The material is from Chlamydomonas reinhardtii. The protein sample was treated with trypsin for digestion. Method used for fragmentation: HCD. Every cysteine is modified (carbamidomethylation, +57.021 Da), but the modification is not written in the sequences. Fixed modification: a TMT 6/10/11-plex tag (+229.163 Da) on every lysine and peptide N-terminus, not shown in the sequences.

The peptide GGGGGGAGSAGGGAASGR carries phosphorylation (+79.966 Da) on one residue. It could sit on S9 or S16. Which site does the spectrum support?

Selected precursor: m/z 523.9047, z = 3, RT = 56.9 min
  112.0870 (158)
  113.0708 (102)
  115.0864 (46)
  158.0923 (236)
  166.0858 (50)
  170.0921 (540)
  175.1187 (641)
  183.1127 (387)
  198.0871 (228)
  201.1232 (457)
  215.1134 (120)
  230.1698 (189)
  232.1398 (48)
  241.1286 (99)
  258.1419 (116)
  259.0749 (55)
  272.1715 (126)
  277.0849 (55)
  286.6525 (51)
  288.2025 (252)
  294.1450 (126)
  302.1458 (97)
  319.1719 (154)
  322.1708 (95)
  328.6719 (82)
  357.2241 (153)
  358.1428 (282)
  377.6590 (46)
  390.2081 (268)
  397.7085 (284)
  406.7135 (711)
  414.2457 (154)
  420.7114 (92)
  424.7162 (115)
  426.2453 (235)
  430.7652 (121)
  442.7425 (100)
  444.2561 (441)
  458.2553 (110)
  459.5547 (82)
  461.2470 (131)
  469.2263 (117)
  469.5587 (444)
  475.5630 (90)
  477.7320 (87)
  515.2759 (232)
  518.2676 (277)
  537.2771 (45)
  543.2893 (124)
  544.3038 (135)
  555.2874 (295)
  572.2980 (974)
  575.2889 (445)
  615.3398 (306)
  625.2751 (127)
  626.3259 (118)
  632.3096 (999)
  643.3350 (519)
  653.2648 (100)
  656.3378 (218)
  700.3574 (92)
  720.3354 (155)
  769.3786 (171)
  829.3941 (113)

The peptide is GGGGGGAGS[Phospho]AGGGAASGR; the site is S9. Agreement with y6 at 518.2676, y7 at 575.2889 and y8 at 632.3096 is found for S9 but not for S16.

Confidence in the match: 0.99
Peaks accounted for: 175.1187: y1; 232.1398: y2; 319.1719: y3; 390.2081: y4; 461.2470: y5; 518.2676: y6; 575.2889: y7; 632.3096: y8; 458.2553: b4; 515.2759: b5; 572.2980: b6; 643.3350: b7; 700.3574: b8; 158.0923: y1-NH3; 215.1134: y2-NH3; 302.1458: y3-NH3; 829.3941: y11-H3PO4; 769.3786: b9-H3PO4; 544.3038: a6; 615.3398: a7; 112.0870: R-NH3 immonium; 230.1698: whole tag